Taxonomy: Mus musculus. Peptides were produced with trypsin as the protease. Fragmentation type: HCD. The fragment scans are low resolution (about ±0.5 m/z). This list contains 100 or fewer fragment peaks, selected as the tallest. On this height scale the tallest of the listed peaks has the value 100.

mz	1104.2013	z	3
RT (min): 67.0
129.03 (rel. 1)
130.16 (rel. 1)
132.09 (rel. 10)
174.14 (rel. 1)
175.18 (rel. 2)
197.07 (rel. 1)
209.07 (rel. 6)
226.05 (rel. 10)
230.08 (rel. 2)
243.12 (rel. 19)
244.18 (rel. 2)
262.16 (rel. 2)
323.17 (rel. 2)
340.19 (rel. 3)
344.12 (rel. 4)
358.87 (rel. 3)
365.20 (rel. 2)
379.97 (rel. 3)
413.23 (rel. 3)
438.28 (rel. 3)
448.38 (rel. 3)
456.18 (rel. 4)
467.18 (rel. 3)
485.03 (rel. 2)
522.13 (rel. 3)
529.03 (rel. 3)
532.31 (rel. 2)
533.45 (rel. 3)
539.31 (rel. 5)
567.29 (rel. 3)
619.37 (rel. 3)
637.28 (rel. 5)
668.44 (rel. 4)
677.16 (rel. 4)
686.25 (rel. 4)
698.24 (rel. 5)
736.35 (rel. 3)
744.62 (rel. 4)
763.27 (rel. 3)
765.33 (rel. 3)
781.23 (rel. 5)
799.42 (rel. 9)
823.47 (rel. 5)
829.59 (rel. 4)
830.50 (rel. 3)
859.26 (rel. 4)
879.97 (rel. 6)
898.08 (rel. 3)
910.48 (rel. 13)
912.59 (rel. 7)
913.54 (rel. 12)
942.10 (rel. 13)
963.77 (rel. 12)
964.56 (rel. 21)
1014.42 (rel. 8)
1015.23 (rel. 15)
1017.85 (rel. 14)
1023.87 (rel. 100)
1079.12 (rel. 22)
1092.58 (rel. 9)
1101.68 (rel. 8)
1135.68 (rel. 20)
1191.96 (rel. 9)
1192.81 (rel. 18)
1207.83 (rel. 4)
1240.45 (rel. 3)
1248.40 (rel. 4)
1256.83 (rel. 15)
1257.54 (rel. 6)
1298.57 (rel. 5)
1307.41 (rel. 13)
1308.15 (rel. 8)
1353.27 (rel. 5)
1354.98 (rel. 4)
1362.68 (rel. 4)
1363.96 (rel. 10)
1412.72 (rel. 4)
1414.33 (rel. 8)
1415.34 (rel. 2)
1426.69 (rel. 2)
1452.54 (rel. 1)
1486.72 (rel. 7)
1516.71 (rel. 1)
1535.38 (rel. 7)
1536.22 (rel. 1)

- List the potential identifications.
  NQPGSTLTEILETPATGQQELEHAKDMESR
Confidence: very high, 99%

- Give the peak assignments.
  [(1023.87, "y28^3+"), (1079.12, "y19^2+"), (1135.68, "y20^2+"), (243.12, "b2"), (1256.83, "y22^2+"), (910.48, "b9-H2O"), (1307.41, "y23^2+"), (963.77, "y17^2+"), (226.05, "b2-NH3"), (1363.96, "y24^2+"), (1191.96, "y21^2+"), (799.42, "b8"), (1414.33, "y25^2+"), (1014.42, "y18^2+"), (879.97, "y15^2+"), (637.28, "y5"), (698.24, "b7"), (829.59, "y14^2+"), (765.33, "y6"), (522.13, "y4"), (467.18, "b5-NH3"), (567.29, "b6-H2O"), (340.19, "b3"), (262.16, "y2"), (323.17, "b3-NH3"), (175.18, "y1")]